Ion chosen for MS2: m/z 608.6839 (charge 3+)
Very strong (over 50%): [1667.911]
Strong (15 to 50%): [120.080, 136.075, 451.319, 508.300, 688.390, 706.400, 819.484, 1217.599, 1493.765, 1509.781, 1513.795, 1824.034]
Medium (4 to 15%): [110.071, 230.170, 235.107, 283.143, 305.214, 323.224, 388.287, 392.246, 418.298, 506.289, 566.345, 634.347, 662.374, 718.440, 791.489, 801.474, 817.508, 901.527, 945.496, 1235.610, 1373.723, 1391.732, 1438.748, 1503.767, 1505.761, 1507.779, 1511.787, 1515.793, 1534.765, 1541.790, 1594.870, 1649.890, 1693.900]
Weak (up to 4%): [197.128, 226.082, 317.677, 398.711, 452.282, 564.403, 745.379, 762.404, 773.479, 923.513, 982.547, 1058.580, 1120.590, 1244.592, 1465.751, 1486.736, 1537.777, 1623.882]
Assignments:
y1	451.32
y2	566.35
b1	452.28
b6	945.50
b7	1058.58
b10	1373.72
p	1824.03
imm F	120.08
cleaved tag	305.21
Top hit: (+304.21)-FGATLEIVTDK(+304.21) + a sodium ion in place of a proton (+21.982 Da) (site open)
Probability: 40%
Also possible: none
Precursor neutral mass: 1823.030 Da

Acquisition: Taxon: Mus musculus. Sample details: material: chondrocytes; extract: total protein (unenriched); fraction: 11. Digestion protease: trypsin. Which instrument? Orbitrap Fusion Lumos.